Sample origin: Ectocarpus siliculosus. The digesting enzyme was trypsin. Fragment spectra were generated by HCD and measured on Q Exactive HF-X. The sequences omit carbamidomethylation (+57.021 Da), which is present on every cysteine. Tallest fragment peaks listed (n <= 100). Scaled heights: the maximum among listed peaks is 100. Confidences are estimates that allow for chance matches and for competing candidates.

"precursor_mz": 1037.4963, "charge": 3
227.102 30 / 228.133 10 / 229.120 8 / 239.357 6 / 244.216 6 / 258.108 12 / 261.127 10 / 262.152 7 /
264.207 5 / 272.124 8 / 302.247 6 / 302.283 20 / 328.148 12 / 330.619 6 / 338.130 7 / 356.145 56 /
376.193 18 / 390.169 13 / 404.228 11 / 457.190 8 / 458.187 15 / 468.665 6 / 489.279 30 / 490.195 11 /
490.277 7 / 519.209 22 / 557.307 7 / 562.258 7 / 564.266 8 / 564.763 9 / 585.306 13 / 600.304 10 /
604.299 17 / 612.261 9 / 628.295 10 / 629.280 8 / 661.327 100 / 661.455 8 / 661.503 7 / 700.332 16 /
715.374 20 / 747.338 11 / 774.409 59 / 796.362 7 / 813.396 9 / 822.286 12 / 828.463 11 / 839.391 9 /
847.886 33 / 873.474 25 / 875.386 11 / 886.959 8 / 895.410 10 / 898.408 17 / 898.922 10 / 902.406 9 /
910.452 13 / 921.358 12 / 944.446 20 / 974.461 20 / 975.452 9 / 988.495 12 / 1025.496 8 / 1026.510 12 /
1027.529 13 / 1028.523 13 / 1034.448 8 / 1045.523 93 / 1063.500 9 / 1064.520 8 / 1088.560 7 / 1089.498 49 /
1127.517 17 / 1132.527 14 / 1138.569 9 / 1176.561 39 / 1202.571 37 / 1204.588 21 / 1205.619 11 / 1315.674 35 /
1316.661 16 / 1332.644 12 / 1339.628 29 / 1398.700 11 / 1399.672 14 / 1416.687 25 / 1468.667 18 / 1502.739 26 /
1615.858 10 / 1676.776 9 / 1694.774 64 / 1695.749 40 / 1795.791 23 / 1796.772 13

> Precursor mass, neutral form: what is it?
With 1.00728 as the proton mass, (m/z − 1.00728) × 3 = 3109.467 Da.

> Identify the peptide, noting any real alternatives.
LM[Oxidation]EPIM[Oxidation]QVDIITPEEYMGDVIGDINSR [confident]

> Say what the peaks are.
262.152 y2 +SR, 376.193 y3 +N, 489.279 y4 +I, 604.299 y5 +D, 661.327 y6 +G, 774.409 y7 +I, 873.474 y8 +V, 988.495 y9 +D, 1045.523 y10 +G, 1176.561 y11 +M, 1339.628 y12 +Y, 1468.667 y13 +E, 1694.774 y15 +PE, 847.886 y15 2+, 1795.791 y16 +T, 898.408 y16 2+, 261.127 b2 +LM[Oxidation], 390.169 b3 +E, 600.304 b5 +PI, 747.338 b6 +M[Oxidation], 875.386 b7 +Q, 974.461 b8 +V, 1089.498 b9 +D, 1202.571 b10 +I, 1315.674 b11 +I, 1416.687 b12 +T, 1027.529 y10-H2O, 1676.776 y15-H2O, 839.391 y15-NH3 2+, 1025.496 b9-CH4SO, 1138.569 b10-CH4SO, 1398.700 b12-H2O, 1399.672 b12-NH3, 227.102 EP internal, 228.133 QV internal, 272.124 GDV internal, 328.148 TPE internal, 356.145 PEE internal, 457.190 TPEE internal, 490.195 M[Oxidation]QVD internal, 519.209 PEEY internal, 585.306 PIM[Oxidation]QV internal, 700.332 PIM[Oxidation]QVD internal

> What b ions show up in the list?
b2, b3, b5, b6, b7, b8, b9, b10, b11 and b12.

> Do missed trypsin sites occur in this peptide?
No missed sites.